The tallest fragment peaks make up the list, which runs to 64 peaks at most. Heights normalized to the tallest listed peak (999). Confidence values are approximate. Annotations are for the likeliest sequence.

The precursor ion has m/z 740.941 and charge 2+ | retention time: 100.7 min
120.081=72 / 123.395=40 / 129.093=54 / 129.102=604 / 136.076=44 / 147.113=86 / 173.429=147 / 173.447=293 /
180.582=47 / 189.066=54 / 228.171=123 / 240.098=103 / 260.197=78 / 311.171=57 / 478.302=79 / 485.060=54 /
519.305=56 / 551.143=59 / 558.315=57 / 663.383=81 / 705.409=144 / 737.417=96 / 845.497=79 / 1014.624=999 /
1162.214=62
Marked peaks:
- 147.113: y(1)
- 260.197: y(2)
- 705.409: y(7)
- 1014.624: y(10)
- 240.098: b(2)
- 663.383: b(6)
- 129.102: y(1)-18
- 845.497: b(8)-18
- 311.171: a(3)
- 228.171: int VK
Proposed peptides:
1. [-17.0265]-QQVKPVISVTSALK	99%
Modified residues: cyclisation to pyroglutamate on the N-terminus; Molecular formula: C67H117N17O20; Share of listed intensity explained: 66%; Cleavages seen: 6 of 13

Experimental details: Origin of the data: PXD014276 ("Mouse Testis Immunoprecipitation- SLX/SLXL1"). The sample was obtained from Mus musculus. Conditions of this sample: material: testis lysate; treatment: SLX/SLXL1 antibody immunoprecipitation. Protease used: trypsin. The experiment used HCD for fragmentation.